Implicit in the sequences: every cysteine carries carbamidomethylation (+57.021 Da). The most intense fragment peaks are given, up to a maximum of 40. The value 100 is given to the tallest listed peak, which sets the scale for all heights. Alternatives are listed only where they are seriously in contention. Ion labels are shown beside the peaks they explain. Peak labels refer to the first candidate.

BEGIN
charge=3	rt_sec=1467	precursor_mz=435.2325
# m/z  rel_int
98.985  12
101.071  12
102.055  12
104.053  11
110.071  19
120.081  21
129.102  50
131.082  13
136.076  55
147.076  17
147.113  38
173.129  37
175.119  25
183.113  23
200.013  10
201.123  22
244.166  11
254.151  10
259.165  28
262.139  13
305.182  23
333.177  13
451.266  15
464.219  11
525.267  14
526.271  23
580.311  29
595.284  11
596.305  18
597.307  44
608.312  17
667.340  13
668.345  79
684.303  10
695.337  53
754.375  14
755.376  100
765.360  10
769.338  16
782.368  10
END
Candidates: no reliable match

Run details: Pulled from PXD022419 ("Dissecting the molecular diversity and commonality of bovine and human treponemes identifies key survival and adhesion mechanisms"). Experimental condition: organism: Treponema phagedenis; material: cell pellet. Digestion: trypsin. For these measurements the instrument was Q Exactive.